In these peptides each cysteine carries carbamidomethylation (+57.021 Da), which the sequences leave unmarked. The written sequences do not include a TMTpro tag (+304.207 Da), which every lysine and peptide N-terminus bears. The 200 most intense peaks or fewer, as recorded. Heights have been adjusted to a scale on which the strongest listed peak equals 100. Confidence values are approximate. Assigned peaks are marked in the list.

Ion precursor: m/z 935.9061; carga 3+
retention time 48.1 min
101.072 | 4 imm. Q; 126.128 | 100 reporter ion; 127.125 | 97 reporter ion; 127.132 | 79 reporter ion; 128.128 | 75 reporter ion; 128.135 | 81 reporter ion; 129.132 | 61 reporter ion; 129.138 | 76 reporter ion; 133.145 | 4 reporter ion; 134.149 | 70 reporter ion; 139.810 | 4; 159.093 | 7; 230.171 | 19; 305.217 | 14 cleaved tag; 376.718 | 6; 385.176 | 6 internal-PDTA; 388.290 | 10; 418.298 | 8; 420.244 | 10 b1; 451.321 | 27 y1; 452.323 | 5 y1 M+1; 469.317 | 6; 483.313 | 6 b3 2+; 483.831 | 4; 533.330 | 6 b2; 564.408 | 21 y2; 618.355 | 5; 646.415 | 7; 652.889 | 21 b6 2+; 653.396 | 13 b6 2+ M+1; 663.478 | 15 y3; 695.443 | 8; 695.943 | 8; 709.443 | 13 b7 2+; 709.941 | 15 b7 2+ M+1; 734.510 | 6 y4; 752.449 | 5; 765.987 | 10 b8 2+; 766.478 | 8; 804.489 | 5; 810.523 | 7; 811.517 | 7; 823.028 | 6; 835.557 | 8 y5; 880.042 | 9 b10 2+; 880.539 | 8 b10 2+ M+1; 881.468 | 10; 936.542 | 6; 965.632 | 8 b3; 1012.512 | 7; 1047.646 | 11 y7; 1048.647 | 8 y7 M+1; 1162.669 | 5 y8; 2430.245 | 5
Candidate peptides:
  DIKPQNLLLDPDTAVLK	0.99
Theoretical neutral mass: 2804.6833 Da; Mass error: +4.7 ppm; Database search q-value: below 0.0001; Neutral mass: 2804.696 Da

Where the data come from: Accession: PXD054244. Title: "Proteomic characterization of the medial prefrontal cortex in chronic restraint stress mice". Organism of origin: Mus musculus. Conditions of this sample: material: medial prefrontal cortex. The digest was prepared with trypsin. Instrument for these spectra: Orbitrap Fusion Lumos.